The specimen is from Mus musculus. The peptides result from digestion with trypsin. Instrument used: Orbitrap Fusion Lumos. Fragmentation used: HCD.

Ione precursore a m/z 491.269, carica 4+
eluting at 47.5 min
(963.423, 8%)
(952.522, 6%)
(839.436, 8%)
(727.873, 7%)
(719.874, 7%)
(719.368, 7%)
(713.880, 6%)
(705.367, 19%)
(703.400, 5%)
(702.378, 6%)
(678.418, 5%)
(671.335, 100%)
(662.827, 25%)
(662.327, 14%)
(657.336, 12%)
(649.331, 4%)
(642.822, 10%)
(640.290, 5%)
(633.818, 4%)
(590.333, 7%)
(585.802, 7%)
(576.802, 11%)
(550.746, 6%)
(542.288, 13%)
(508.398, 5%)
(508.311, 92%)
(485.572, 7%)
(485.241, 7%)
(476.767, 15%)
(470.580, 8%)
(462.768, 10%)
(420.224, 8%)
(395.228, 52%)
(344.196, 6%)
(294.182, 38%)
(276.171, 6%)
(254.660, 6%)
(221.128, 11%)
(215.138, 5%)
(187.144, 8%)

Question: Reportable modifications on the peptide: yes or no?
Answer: No.

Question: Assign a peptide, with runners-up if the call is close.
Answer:
1. KLHWHHLMSNGIITFK [firm, 99%]

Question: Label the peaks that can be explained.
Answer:
671.335	b11 2+
508.311	y4
395.228	y3
294.182	y2
662.827	b11-NH3 2+
476.767	b7 2+
662.327	b11-H2O 2+
542.288	b8 2+
576.802	b9-H2O 2+
642.822	b10 2+
420.224	b6 2+
839.436	b6
187.144	internal IT-CO
719.874	b12-NH3 2+ iso1
585.802	b9 2+
719.368	b12-NH3 2+
727.873	b12 2+
254.660	y4 2+
702.378	b5
276.171	y2-H2O
952.522	b7
678.418	y6
215.138	internal IT
633.818	b10-H2O 2+

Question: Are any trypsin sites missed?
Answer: Yes, 1: after K1.

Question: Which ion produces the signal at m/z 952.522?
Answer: m/z 952.522 corresponds to b7, i.e. the first 7 residues (KLHWHHL), charge 1+.

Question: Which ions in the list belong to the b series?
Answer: b5, b6, b7, b8, b9, b10, b11 and b12.

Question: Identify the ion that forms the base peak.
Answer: The ion observed at m/z 671.335 is b11 2+. It represents the first 11 residues (KLHWHHLMSNG), charge 2+.